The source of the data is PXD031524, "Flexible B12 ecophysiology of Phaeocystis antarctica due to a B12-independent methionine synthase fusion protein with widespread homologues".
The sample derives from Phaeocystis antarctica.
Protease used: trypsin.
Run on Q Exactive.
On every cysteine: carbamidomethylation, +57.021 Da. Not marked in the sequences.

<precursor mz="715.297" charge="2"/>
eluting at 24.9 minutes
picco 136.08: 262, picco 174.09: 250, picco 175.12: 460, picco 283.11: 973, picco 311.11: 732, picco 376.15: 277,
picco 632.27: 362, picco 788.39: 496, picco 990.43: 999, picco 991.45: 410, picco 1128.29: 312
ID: M[+15.9949]YESDGADEVAAR, 90%
PTMs: oxidation on M1 | Elemental formula: C57H88N16O25S | Explained intensity: 71% | Neutral mass: 1428.579 Da
What each peak is:
picco 136.08: 262 immonium Y, picco 174.09: 250 none, picco 175.12: 460 y1, picco 283.11: 973 a2, picco 311.11: 732 b2, picco 376.15: 277 none,
picco 632.27: 362 none, picco 788.39: 496 y8, picco 990.43: 999 y10, picco 991.45: 410 none, picco 1128.29: 312 none